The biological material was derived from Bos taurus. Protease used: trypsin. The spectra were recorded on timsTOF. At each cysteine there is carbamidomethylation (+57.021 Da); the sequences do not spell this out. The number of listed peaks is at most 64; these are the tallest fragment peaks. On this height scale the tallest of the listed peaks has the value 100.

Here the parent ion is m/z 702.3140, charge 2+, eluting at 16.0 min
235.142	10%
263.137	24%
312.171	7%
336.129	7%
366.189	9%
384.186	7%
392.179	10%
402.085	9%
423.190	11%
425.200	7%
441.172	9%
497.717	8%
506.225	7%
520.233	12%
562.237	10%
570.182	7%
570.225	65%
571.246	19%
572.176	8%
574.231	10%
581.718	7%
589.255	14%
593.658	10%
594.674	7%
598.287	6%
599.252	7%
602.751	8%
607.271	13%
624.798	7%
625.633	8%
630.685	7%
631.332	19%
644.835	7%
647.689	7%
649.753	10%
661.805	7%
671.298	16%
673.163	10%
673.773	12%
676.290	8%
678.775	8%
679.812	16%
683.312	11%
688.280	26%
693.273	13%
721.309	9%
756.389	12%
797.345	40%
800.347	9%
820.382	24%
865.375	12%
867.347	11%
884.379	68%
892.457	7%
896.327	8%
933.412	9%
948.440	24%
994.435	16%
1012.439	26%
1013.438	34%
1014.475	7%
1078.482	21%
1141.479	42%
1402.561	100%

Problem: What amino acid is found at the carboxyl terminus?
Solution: K, that is, lysine.

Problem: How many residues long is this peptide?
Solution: The peptide has 11 residues.

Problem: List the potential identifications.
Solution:
#1 YVEQSNLM(+15.99)M(+15.99)EK (0.99)

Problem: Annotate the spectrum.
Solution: 235.142 a2, 263.137 b2, 392.179 b3, 423.190 y3, 497.717 y8-H2O^2, 506.225 y4-CH4SO, 520.233 b4, 562.237 y9-H2O^2, 570.225 y4, 571.246 y9^2, 589.255 b5-H2O, 607.271 b5, 683.312 y5, 721.309 b6, 797.345 y6, 820.382 y7-CH4SO, 867.347 y7-NH3, 884.379 y7, 948.440 y8-CH4SO, 994.435 y8-H2O, 1012.439 y8, 1141.479 y9

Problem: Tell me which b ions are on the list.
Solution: b2, b3, b4, b5 and b6.

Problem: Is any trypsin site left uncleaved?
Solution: Zero.

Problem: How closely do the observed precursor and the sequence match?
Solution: Against the calculated m/z of 702.3127, the error is +1.8 ppm.